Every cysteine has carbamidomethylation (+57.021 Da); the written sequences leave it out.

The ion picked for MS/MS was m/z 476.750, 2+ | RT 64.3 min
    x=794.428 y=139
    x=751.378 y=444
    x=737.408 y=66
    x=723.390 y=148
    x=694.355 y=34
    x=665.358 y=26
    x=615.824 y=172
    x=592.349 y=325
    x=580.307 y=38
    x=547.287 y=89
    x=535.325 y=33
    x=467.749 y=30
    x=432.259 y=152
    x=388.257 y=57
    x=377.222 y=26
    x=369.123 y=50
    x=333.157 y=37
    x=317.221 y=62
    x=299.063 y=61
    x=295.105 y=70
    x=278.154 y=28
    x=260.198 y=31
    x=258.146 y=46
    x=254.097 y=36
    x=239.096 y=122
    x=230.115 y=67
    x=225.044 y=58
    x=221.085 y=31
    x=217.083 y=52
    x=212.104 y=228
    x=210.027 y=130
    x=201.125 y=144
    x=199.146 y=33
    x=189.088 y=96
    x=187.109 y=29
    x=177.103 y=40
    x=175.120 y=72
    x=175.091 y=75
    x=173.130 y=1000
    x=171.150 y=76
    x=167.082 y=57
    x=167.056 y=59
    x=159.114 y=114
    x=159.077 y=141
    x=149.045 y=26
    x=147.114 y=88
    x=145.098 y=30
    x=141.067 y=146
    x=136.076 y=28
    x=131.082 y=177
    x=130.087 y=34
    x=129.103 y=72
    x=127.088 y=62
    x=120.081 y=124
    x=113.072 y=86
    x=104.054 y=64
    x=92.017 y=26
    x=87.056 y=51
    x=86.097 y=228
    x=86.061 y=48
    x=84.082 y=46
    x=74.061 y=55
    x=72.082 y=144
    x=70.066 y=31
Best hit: GTAMGFAGIK
Match confidence: 95%
Chemical formula: C42H69N11O12S
Share of listed intensity explained: 37%
Cleavages seen: 8 of 9
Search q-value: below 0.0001
Neutral mass: 951.485 Da
Order not fixed by the main ion series: G1-T2
Labelled peaks: 74.061 -> immonium T, 84.082 -> immonium K-NH3, 86.097 -> immonium L/I, 104.054 -> immonium M, 120.081 -> immonium F, 129.103 -> y1-H2O, 130.087 -> y1-NH3, 131.082 -> a2, 141.067 -> b2-H2O, 147.114 -> y1, 159.077 -> b2, 212.104 -> b3-H2O, 230.115 -> b3, 260.198 -> y2, 317.221 -> y3, 333.157 -> internal-GFAG, 388.257 -> y4, 467.749 -> p-H2O 2+, 535.325 -> y5, 592.349 -> y6, 723.390 -> y7, 794.428 -> y8

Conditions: Cleaved with trypsin. MS instrument: Q Exactive.